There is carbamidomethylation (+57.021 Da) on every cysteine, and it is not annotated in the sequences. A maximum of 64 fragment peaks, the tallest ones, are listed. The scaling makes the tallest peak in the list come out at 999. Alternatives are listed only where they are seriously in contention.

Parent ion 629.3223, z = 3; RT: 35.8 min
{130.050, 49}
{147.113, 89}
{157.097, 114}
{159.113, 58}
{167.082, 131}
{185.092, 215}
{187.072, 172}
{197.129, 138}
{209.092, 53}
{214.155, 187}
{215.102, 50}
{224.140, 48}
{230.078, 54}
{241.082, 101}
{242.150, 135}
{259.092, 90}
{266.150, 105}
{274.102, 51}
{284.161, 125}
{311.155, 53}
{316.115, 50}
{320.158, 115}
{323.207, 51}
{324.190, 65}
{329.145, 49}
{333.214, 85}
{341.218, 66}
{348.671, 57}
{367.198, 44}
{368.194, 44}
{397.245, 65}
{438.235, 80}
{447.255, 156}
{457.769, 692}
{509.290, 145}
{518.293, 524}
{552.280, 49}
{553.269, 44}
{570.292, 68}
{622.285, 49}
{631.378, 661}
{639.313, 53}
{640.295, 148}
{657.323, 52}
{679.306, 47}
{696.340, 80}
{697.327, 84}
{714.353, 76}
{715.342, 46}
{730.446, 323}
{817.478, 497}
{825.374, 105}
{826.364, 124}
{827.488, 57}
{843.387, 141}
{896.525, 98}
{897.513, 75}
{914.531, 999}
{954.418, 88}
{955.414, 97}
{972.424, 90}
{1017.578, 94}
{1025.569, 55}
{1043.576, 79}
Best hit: QIVDNSGEEPSVIANSVK
Probability correct: 0.99
Molecular formula: C79H132N22O31; Calculated mass: 1884.9429 Da; Mass error: +1.2 ppm; Cleavages seen: 13 of 17; Species: Photorhabdus laumondii; Precursor neutral mass: 1884.945 Da
Labelled peaks: 914.531: y(9)+, 457.769: y(9)++, 631.378: y(6)+, 518.293: y(5)+, 817.478: y(8)+, 730.446: y(7)+, 185.092: internal-PS, 214.155: a(2)+, 187.072: internal-GE, 447.255: y(4)+, 640.295: b(6)-NH3+, 843.387: b(8)+, 242.150: b(2)+, 167.082: internal-PS-H2O, 284.161: internal-PSV, 826.364: b(8)-NH3+, 157.097: internal-PS-CO, 266.150: internal-PSV-H2O, 825.374: b(8)-H2O+, 241.082: internal-EE-H2O, 896.525: y(9)-H2O+, 955.414: b(9)-H2O+ M+1, 259.092: internal-EE, 972.424: b(9)+, 147.113: y(1)+, 954.418: b(9)-H2O+, 333.214: y(3)+, 438.235: b(4)-H2O+, 1043.576: y(10)+, 897.513: y(9)-NH3+, 570.292: b(5)+, 341.218: b(3)+, 397.245: internal-PSVI, 324.190: b(3)-NH3+, 1025.569: y(10)-H2O+, 230.078: internal-DN, 639.313: b(6)-H2O+, 657.323: b(6)+, 323.207: b(3)-H2O+, 274.102: internal-SGE, 316.115: internal-GEE, 215.102: internal-VD, 552.280: b(5)-H2O+, 329.145: internal-VDN

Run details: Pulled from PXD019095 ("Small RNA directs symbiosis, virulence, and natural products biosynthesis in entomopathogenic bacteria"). The sample is from Photorhabdus laumondii. Cleaved with trypsin. The mass spectrometer used for acquisition was Q Exactive.